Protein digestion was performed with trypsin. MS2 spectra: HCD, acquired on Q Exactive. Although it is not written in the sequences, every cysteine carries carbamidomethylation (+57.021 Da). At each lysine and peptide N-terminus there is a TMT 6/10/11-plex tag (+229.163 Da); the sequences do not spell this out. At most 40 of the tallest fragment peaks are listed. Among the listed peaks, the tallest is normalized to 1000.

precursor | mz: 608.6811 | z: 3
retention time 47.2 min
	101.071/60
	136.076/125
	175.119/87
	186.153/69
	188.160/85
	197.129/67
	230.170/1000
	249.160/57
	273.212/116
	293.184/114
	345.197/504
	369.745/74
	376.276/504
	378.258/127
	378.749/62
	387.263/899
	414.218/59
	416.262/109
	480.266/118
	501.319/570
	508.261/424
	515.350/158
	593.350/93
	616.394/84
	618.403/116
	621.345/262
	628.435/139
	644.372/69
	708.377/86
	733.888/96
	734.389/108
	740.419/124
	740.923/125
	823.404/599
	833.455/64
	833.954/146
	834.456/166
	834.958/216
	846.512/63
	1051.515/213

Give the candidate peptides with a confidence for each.
DYISDLDQLRK - 0.99

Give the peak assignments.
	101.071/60 imm Q
	136.076/125 imm Y
	175.119/87 ?
	186.153/69 ?
	188.160/85 ?
	197.129/67 ?
	230.170/1000 tag ion
	249.160/57 ?
	273.212/116 ?
	293.184/114 ?
	345.197/504 b1
	369.745/74 ?
	376.276/504 y1
	378.258/127 ?
	378.749/62 y4-17(2+)
	387.263/899 y4(2+)
	414.218/59 ?
	416.262/109 ?
	480.266/118 a2
	501.319/570 y6(2+)
	508.261/424 b2
	515.350/158 y2-17
	593.350/93 a3
	616.394/84 ?
	618.403/116 ?
	621.345/262 b3
	628.435/139 y3-17
	644.372/69 ?
	708.377/86 b4
	733.888/96 ?
	734.389/108 ?
	740.419/124 y10(2+)
	740.923/125 y10(2+) 13C
	823.404/599 b5
	833.455/64 ?
	833.954/146 ?
	834.456/166 ?
	834.958/216 ?
	846.512/63 ?
	1051.515/213 b7

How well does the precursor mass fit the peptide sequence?
Calculated m/z 608.6804 implies an error of +1.1 ppm.

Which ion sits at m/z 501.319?
Peak m/z 501.319 -> y6(2+): the last 6 residues (LDQLRK), charge 2+.